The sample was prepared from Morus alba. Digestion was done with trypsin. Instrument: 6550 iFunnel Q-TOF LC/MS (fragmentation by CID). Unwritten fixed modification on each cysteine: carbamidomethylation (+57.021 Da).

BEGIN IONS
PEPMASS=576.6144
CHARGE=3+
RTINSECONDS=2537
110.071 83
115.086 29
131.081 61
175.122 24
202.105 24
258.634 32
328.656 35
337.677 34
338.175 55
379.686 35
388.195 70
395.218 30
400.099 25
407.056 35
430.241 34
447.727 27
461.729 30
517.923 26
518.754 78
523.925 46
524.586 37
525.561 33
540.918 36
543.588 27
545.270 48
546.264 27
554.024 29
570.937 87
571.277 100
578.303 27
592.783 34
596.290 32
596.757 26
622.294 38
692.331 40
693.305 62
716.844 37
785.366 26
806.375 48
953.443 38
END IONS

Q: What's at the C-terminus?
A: That is arginine (R).

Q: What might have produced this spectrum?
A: TGHQLHTFNFDSPAR [confident]

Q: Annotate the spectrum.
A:
  175.122 y1
  430.241 y4
  545.270 y5
  692.331 y6
  806.375 y7
  953.443 y8
  596.290 y10++
  716.844 y12++
  785.366 y13++
  523.925 y13+++
  337.677 b6++
  388.195 b7++
  461.729 b8++
  518.754 b9++
  693.305 b12++
  379.686 b7-NH3++
  131.081 a2
  570.937 prec-NH3+++
  110.071 imm H
  571.277 prec-NH3+++ isotope